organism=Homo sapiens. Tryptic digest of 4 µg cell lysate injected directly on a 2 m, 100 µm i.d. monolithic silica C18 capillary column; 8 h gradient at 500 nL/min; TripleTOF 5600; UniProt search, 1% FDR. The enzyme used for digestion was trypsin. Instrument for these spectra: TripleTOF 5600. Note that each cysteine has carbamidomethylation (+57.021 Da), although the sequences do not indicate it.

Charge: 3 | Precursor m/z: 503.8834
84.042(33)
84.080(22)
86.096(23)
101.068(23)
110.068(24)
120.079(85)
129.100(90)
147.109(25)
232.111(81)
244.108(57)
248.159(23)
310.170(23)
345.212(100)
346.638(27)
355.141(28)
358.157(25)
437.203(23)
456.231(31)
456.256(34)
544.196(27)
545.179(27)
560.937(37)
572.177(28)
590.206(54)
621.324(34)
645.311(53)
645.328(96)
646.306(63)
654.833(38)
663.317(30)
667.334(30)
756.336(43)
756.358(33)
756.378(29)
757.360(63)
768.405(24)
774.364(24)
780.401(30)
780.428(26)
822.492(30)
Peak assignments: y2+ (248.16); y3+ (345.21); y6+ (645.33); b4+ (590.21); y7-NH3+ (756.36); K-NH3 immonium (84.08); F immonium (120.08)
Ranked matches:
1. QCDWFQGDQPTK, highly likely
PTMs: only the fixed ones
Formula: C65H92N18O22S
Theoretical neutral mass: 1508.6354 Da
Error: -4.7 ppm
Intensity explained: 26%
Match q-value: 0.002
Species: Homo sapiens
Precursor neutral mass: 1508.628 Da
Order taken from the database: Q1-W4, F5-Q6, G7-Q9, T11-K12